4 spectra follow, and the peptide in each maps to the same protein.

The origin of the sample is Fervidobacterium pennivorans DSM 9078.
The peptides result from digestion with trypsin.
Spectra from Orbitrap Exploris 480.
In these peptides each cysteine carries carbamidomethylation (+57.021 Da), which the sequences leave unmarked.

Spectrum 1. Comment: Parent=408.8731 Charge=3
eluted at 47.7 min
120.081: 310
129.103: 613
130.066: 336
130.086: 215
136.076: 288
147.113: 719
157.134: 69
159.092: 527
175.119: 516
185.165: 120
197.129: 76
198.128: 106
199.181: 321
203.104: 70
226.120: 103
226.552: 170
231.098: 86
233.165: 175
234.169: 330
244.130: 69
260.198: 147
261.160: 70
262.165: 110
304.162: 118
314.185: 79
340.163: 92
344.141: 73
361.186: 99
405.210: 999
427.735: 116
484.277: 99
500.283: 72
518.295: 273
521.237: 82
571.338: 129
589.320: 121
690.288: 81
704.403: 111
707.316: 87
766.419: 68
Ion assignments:
m/z 175.119: y1
m/z 304.162: y2
m/z 405.210: y3
m/z 518.295: y4
m/z 244.130: b2
m/z 521.237: b4
m/z 707.316: b5
m/z 500.283: y4-H2O
m/z 226.120: b2-H2O
m/z 690.288: b5-NH3
m/z 136.076: imm Y
m/z 159.092: imm W
Proposed peptide: DKYNWLTER, 99%

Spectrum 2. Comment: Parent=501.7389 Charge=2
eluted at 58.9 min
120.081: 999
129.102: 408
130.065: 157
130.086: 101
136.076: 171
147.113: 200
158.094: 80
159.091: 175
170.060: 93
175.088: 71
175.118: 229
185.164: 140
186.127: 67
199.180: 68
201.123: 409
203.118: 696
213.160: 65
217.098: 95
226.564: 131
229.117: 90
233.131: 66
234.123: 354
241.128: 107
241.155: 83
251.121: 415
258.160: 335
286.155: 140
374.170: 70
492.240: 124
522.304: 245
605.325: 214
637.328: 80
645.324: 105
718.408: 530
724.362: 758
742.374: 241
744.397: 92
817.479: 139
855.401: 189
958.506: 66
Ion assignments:
m/z 175.118: y1
m/z 522.304: y4
m/z 637.328: y5
m/z 724.362: y6
m/z 855.401: y7
m/z 158.094: y1-NH3
m/z 251.121: a2
m/z 120.081: imm F
Proposed peptide: FMSDSFIR, 99%
Likely co-fragmented peptide: WVIISTER (2+, m/z 502.28): b2 286.155, y4 492.240, y5 605.325, y6 718.408, y7 817.479

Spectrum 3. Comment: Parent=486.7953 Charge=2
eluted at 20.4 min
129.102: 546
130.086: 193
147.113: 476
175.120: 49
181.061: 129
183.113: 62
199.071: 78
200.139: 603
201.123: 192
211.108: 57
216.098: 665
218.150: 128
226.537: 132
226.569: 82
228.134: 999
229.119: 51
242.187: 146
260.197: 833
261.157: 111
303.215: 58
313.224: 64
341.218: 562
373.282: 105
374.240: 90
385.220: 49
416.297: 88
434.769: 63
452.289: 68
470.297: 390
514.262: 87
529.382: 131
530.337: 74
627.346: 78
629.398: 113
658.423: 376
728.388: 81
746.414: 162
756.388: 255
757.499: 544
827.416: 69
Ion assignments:
m/z 147.113: y1
m/z 303.215: y2
m/z 416.297: y3
m/z 529.382: y4
m/z 658.423: y5
m/z 757.499: y6
m/z 216.098: b2
m/z 129.102: y1-H2O
m/z 130.086: y1-NH3
m/z 434.769: y7-NH3 2+
m/z 199.071: b2-NH3
Proposed peptide: SQVEIIRK, 99%

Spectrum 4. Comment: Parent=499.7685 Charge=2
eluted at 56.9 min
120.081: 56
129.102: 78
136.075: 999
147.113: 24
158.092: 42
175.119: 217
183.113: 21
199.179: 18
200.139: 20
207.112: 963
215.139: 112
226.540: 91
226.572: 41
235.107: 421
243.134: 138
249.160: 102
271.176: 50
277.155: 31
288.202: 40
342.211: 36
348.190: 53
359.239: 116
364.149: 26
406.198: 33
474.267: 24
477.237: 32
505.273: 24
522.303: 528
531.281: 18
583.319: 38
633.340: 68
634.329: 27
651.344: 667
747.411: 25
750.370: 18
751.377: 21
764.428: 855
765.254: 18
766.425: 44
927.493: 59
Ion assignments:
m/z 175.119: y1
m/z 288.202: y2
m/z 359.239: y3
m/z 522.303: y4
m/z 651.344: y5
m/z 764.428: y6
m/z 927.493: y7
m/z 235.107: b2
m/z 348.190: b3
m/z 477.237: b4
m/z 158.092: y1-NH3
m/z 271.176: y2-NH3
m/z 342.211: y3-NH3
m/z 505.273: y4-NH3
m/z 633.340: y5-H2O
m/z 207.112: a2
m/z 215.139: internal-LE-CO
m/z 243.134: internal-LE
m/z 249.160: internal-YL-CO
m/z 277.155: internal-YL
m/z 364.149: internal-EYA
m/z 406.198: internal-YLE
m/z 136.075: imm Y
Proposed peptide: AYLEYALR, 99%

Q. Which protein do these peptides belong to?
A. Beta-galactosidase (Ferpe_0848, H9UBS1).

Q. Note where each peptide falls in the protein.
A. AYLEYALR (113-120), FMSDSFIR (213-220), SQVEIIRK (224-231), DKYNWLTER (469-477).

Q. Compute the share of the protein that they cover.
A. Residue count: 33 covered of 614 total (5%).